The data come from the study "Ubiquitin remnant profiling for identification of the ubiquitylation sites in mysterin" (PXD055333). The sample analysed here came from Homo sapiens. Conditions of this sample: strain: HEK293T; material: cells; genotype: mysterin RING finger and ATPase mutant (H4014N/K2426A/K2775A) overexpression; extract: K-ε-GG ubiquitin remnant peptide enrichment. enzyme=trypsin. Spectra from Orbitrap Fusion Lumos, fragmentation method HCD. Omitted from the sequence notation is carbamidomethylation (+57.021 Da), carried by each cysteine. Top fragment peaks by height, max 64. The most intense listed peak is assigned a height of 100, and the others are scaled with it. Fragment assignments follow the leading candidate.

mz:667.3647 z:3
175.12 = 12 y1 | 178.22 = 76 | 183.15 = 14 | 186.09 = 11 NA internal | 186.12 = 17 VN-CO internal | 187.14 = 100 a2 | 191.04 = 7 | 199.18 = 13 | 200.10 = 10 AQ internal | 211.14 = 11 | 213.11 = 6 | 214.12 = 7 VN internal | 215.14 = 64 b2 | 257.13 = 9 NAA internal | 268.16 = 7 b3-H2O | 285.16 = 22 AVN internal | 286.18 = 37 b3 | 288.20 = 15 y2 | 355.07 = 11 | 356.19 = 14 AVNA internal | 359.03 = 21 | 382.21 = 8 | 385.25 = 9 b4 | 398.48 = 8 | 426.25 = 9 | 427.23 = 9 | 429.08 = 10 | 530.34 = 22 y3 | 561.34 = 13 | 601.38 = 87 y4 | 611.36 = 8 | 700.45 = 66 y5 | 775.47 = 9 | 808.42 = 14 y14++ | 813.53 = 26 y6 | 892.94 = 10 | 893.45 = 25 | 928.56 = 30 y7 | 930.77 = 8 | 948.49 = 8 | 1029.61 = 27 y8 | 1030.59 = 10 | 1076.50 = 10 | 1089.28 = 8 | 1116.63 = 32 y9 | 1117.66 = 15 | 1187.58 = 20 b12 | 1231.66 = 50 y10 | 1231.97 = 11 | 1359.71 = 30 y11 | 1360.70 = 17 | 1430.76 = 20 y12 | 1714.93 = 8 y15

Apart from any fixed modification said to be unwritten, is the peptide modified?
Yes, as follows: a diglycine remnant of ubiquitin on K16.

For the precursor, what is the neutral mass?
The m/z less the proton mass (1.00728), all multiplied by 3, is 1999.072 Da.

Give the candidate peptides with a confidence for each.
TLAVNAAQDSTDLVAK[GG]LR
Estimated confidence: high, 99%

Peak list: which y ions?
y1, y2, y3, y4, y5, y6, y7, y8, y9, y10, y11, y12, y14 and y15.

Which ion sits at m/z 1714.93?
m/z 1714.93 is labelled y15, which refers to the last 15 residues (VNAAQDSTDLVAKLR), charge 1+.

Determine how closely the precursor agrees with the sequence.
Theoretical m/z 667.3639; mass error +1.2 ppm.